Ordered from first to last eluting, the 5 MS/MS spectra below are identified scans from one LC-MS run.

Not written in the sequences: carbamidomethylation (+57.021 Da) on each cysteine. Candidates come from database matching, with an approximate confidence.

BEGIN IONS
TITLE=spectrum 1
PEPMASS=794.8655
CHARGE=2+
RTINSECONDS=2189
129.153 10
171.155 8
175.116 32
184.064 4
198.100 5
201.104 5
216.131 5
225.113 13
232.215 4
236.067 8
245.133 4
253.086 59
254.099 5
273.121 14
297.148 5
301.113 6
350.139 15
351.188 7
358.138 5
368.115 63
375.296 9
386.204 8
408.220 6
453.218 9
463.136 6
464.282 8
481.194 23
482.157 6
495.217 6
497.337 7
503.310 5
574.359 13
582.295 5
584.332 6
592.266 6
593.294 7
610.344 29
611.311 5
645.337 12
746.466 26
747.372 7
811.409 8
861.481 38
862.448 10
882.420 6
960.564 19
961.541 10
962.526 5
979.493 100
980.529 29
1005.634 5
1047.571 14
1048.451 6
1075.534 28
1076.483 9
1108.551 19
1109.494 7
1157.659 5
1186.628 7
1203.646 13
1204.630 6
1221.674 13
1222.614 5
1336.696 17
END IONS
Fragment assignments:
175.116,y1 +R
811.409,y7
882.420,y8 +A
979.493,y9 +P
1108.551,y10 +E
611.311,y11^2+ +L
253.086,b2 +DH
368.115,b3 +D
481.194,b4 +L
273.121,y2-NH3
1203.646,y11-H2O
1204.630,y11-NH3
495.217,HDLE internal
Candidate sequences:
1. DHDLEPAGTYTVDR (0.99)
Mods: none; Formula: C67H101N19O26; Explained intensity: 41%; Protein: Intracellular protease, PfpI family protein (MSMEG_0536, A0QPV9); Organism: Mycolicibacterium smegmatis; Stretches of unproven order: D1-H2, G8-D13

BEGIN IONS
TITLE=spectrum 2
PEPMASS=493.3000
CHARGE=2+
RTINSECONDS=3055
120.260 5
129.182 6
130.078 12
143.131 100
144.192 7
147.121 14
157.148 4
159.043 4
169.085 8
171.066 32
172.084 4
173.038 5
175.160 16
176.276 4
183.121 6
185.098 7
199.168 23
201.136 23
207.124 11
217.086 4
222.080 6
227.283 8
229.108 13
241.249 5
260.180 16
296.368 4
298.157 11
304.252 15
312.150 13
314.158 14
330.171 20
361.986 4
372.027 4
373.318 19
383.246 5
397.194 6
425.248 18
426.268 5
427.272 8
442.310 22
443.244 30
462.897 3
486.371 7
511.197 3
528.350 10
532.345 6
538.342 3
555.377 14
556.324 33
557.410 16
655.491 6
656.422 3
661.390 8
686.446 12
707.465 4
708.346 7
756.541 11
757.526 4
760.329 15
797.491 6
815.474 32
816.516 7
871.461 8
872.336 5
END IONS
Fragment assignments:
486.371,y4
557.410,y5 +A
686.446,y6 +E
815.474,y7 +E
797.491,y7-H2O
Candidate sequences:
1. AVEEALLIK (0.90)
Mods: none; Formula: C45H80N10O14; Explained intensity: 10%; Protein: Electron transfer flavoprotein subunit beta (etfB, I7G6A9); Organism: Mycolicibacterium smegmatis; Stretches of unproven order: A1-V2, L6-K9

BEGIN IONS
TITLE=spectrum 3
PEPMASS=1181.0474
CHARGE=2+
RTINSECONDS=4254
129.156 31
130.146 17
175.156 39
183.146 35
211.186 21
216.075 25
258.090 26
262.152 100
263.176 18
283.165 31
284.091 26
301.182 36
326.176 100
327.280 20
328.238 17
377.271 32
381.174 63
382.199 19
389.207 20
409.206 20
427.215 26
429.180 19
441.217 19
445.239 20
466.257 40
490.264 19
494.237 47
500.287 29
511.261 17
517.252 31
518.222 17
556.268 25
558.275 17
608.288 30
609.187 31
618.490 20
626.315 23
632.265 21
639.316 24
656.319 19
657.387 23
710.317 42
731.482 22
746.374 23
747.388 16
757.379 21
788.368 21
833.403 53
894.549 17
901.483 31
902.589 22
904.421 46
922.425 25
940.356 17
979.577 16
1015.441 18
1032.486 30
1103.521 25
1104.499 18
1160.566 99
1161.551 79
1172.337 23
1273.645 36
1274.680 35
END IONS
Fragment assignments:
746.374,y6
833.403,y7 +S
904.421,y8 +A
1032.486,y9 +Q
1103.521,y10 +A
1160.566,y11 +G
1273.645,y12 +I
511.261,b5
500.287,y4-NH3
1015.441,y9-NH3
284.091,b3-NH3
494.237,b5-NH3
608.288,b6-H2O
710.317,b7-NH3
940.356,b9-NH3
326.176,DPL internal
427.215,PLDT internal
556.268,PLDTE internal
747.388,y6 13C
1161.551,y11 13C
Candidate sequences:
1. QGDPLDTETMIGAQASNDQLEK (0.90)
Mods: none; Formula: C96H157N27O40S; Explained intensity: 40%; Stretches of unproven order: Q1-L5, D6-M10, N17-K22

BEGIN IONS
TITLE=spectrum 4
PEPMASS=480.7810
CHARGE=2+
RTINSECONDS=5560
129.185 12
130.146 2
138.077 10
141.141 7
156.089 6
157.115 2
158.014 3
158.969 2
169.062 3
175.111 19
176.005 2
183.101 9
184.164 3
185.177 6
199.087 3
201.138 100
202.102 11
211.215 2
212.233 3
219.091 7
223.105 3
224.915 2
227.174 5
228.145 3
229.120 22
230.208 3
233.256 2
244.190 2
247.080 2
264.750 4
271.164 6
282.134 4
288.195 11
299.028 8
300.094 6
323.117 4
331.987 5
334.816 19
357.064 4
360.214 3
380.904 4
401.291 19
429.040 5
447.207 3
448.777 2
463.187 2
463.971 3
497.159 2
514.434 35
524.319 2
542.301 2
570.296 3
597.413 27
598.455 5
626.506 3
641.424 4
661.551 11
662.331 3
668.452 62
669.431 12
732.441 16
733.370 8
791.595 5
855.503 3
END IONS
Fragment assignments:
288.195,y2 +LR
401.291,y3 +L
732.441,y6 +AM[+15.9949]L
229.120,b2 +DL
447.207,b4 +AM[+15.9949]
597.413,y5-CH4SO
668.452,y6-CH4SO
282.134,b3-H2O
Candidate sequences:
1. DLAM[+15.9949]LLLR (0.90)
Mods: oxidation on M4; Formula: C42H77N11O12S; Explained intensity: 29%; Protein: Intracellular chorismate mutase (MSMEG_5536, A0R3N5); Organism: Mycolicibacterium smegmatis; Stretches of unproven order: D1-L2, A3-M4, L7-R8

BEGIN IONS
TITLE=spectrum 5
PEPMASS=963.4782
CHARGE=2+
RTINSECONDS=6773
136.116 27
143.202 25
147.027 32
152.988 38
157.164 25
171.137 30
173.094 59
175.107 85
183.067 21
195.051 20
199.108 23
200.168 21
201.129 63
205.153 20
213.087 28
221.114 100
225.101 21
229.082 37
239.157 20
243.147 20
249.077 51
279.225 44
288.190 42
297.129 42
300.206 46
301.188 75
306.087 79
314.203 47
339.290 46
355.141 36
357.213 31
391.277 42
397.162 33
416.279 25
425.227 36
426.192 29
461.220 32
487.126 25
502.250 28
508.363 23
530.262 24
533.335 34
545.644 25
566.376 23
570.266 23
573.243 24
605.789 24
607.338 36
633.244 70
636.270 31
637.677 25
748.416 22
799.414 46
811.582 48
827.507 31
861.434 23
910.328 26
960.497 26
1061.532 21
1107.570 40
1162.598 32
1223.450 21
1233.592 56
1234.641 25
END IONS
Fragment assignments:
861.434,y7
960.497,y8 +V
1107.570,y9 +F
201.129,b2 +SI
314.203,b3 +L
Candidate sequences:
1. SILADGFDFVLDLEESR (0.90)
Mods: none; Formula: C86H132N20O30; Explained intensity: 9%; Protein: L-lysine-epsilon aminotransferase (lat, I7FH82); Organism: Mycolicibacterium smegmatis; Stretches of unproven order: S1-I2, A4-D8, L11-R17

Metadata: Sample origin: Mycolicibacterium smegmatis. Sample details: material: whole cells; medium: Middlebrook 7H9; time: mid-exponential phase (OD600 0.8); genotype: nagA deletion mutant. Proteolysis was carried out with trypsin. Measured on Orbitrap Fusion.